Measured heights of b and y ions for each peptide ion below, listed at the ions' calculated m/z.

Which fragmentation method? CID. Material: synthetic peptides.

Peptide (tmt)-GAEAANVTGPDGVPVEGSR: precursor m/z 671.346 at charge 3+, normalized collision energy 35
262.151 1 y2
319.172 4 y3
322.672 6 y6^2
372.206 8 y7^2
448.215 4 y4
458.230 3 y9^2
487.271 3 b3
506.757 31 y10^2
535.267 27 y11^2
547.283 2 y5
558.308 17 b4
585.791 18 y12^2
629.346 11 b5
644.336 100 y6
692.347 10 y14^2
743.389 25 b6
800.426 5 y8
827.905 1 y17^2
842.457 35 b7
943.505 19 b8
1000.526 16 b9
1012.506 19 y10
1069.527 9 y11
1170.575 8 y12
1368.696 3 b13

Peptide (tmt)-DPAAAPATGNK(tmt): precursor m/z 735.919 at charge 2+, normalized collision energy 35
345.197 53 b1
376.276 8 y1
408.742 4 y6^2
444.261 2 y7^2
479.780 1 y8^2
490.319 4 y2
513.287 11 b3
515.298 4 y9^2
547.340 12 y3
563.825 12 y10^2
584.324 33 b4
648.388 11 y4
655.361 64 b5
719.425 10 y5
752.414 2 b6
816.478 100 y6
823.451 4 b7
887.515 26 y7
924.499 2 b8
958.552 14 y8
981.520 3 b9
1029.589 2 y9
1095.563 6 b10
1126.642 75 y10

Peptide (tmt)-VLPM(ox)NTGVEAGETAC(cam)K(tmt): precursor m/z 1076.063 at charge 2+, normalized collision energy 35
329.239 26 b1
376.276 32 y1
442.323 78 b2
536.306 17 y2
539.375 3 b3
547.771 1 y8^2
607.344 18 y3
676.340 1 y11^2
686.411 5 b4
708.391 36 y4
733.361 4 y12^2
800.454 12 b5
806.879 2 y13^2
837.434 17 y5
855.405 33 y14^2
894.455 39 y6
901.501 11 b6
911.947 35 y15^2
958.523 7 b7
965.492 54 y7
1057.591 57 b8
1094.535 37 y8
1186.634 20 b9
1193.603 16 y9
1250.625 26 y10
1257.671 9 b10
1314.693 2 b11
1351.672 18 y11
1443.735 13 b12
1465.715 18 y12
1544.783 6 b13
1612.751 2 y13
1615.820 8 b14
1709.804 100 y14
1775.851 12 b15
1822.888 18 y15

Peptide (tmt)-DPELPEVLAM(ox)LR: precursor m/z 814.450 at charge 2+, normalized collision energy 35
345.197 100 b1
571.292 33 b3
684.377 50 b4
910.472 17 b6
944.523 33 y8
1057.607 17 y9
1283.703 83 y11

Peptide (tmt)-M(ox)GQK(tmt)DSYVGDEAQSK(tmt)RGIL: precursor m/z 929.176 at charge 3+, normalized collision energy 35
408.287 1 y5^2
451.803 2 y6^2
458.309 2 y4
515.832 10 y7^2
517.789 5 b5^2
551.351 19 y8^2
561.305 1 b6^2
615.872 73 y9^2
642.837 3 b7^2
673.385 3 y10^2
692.371 3 b8^2
701.896 4 y11^2
751.430 5 y12^2
778.395 8 b10^2
815.566 8 y5
832.962 5 y13^2
842.916 5 b11^2
876.478 100 y14^2
878.435 14 b12^2
902.598 83 y6
919.544 1 b4
942.464 1 b13^2
1030.657 3 y7
1034.570 15 b5
1101.694 3 y8
1112.620 2 y16^2
1176.650 1 y17^2
1205.161 12 y18^2
1230.737 9 y9
1271.170 2 b17^2
1284.666 26 b7
1383.734 1 b8
1402.785 5 y11
1501.854 1 y12
1555.783 9 b10
1684.825 2 b11
1751.949 5 y14

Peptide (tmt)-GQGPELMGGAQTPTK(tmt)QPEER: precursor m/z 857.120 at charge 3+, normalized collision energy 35
287.192 9 b1
304.162 29 y2
415.250 20 b2
433.204 3 y3
472.272 17 b3
508.290 6 y6^2
530.257 29 y4
558.814 9 y7^2
569.324 6 b4
607.341 51 y8^2
657.864 40 y9^2
658.315 31 y5
698.367 63 b5
721.894 9 y10^2
757.412 23 y11^2
785.923 26 y12^2
811.451 60 b6
814.434 51 y13^2
879.954 17 y14^2
936.496 43 y15^2
942.492 43 b7
956.522 46 b15^2
999.513 23 b8
1001.017 11 y16^2
1015.573 9 y6
1020.551 66 b16^2
1049.544 31 y17^2
1056.535 17 b9
1069.077 6 b17^2
1078.054 34 y18^2
1116.621 9 y7
1127.572 29 b10
1133.599 100 b18^2
1142.084 20 y19^2
1198.120 60 b19^2
1213.674 57 y8
1255.630 17 b11
1314.721 29 y9
1356.678 20 b12
1442.780 6 y10
1554.778 6 b14
1570.839 6 y12
1627.860 6 y13
1758.901 3 y14

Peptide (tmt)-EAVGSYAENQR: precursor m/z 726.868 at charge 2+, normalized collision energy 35
303.178 5 y2
359.213 47 b1
417.220 39 y3
430.250 61 b2
434.201 2 y7^2
529.318 56 b3
546.263 7 y4
547.765 1 y10^2
586.340 20 b4
617.300 8 y5
673.372 33 b5
780.363 12 y6
836.435 30 b6
867.396 17 y7
907.472 41 b7
924.417 100 y8
1023.485 49 y9
1036.515 72 b8
1094.522 63 y10
1150.558 16 b9
1278.616 16 b10

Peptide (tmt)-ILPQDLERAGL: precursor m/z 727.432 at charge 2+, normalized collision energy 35
343.254 100 b1
416.262 2 y4
456.338 6 b2
553.391 17 b3
597.856 3 b8^2
658.388 11 y6
681.450 3 b4
796.477 10 b5
998.527 11 y9
1038.603 2 b7
1111.611 5 y10

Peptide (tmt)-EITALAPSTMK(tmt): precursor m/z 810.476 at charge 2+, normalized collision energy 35
359.213 20 b1
376.276 10 y1
472.297 17 b2
507.316 6 y2
573.345 20 b3
574.831 4 y9^2
608.364 6 y3
644.382 43 b4
695.396 5 y4
757.466 64 b5
792.449 100 y5
828.503 63 b6
863.486 49 y6
976.570 23 y7
1012.588 1 b8
1047.607 15 y8
1113.635 1 b9
1148.655 21 y9
1244.676 2 b10
1261.739 9 y10

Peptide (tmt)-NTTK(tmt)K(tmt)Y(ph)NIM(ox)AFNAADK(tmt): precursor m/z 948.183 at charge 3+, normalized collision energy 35
344.213 1 b1
376.276 14 y1
491.303 2 y2
562.340 2 y3
630.916 2 b5^2
633.377 3 y4
747.420 5 y5
752.431 2 b6^2
791.862 2 y11^2
809.452 5 b7^2
865.994 12 b8^2
894.488 100 y6
903.566 6 b4
939.512 16 b9^2
965.525 3 y7
970.491 2 y12^2
975.030 2 b10^2
1048.565 5 b11^2
1105.586 4 b12^2
1112.561 3 y8
1141.105 3 b13^2
1225.645 4 y9
1234.137 15 b15^2
1250.168 2 y15^2
1260.824 1 b5

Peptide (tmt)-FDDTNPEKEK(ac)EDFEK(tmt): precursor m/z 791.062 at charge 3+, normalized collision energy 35
376.276 46 y1
377.239 11 b1
384.210 2 y4^2
492.266 2 b2
505.318 65 y2
533.785 6 y6^2
588.790 15 b8^2
598.306 3 y7^2
607.292 4 b3
652.387 61 y3
653.312 34 b9^2
662.353 3 y8^2
708.340 3 b4
726.875 8 y9^2
738.364 68 b10^2
767.414 100 y4
775.401 9 y10^2
802.886 34 b11^2
822.383 2 b5
832.422 3 y11^2
860.399 49 b12^2
896.456 85 y5
919.436 5 b6
933.933 27 b13^2
940.460 2 y13^2
997.973 11 y14^2
998.455 49 b14^2
1048.479 3 b7
1066.562 28 y6
1176.573 8 b8
1195.604 20 y7
1305.616 9 b9
1323.699 4 y8

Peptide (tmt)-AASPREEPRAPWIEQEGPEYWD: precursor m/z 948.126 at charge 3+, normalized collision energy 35
301.207 2 b1
320.124 1 y2
356.719 5 b5^2
372.244 3 b2
421.240 6 b6^2
459.276 6 b3
483.187 1 y3
485.761 57 b7^2
612.230 10 y4
647.857 6 b10^2
696.383 1 b11^2
709.283 3 y5
712.430 12 b5
766.304 8 y6
789.423 14 b12^2
841.473 69 b6
845.965 14 b13^2
888.405 7 y14^2
895.347 3 y7
910.486 100 b14^2
936.931 2 y15^2
970.516 15 b7
974.516 13 b15^2
1001.453 1 y16^2
1023.405 5 y8
1039.037 63 b16^2
1067.568 21 b8
1116.074 2 b18^2
1180.595 56 b19^2
1192.551 3 y19^2
1223.669 1 b9
1236.067 2 y20^2
1262.127 38 b20^2
1265.532 1 y10
1271.585 6 y21^2
1391.759 3 b11
1548.664 2 y12
1872.855 15 y15

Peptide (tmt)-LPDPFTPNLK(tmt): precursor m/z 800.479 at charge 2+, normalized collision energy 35
343.254 28 b1
376.276 5 y1
440.307 1 b2
489.360 3 y2
523.316 5 y7^2
555.334 100 b3
603.403 1 y3
629.356 12 y9^2
700.456 27 y4
900.503 4 b6
1045.624 99 y7
1224.683 2 b9
1257.704 32 y9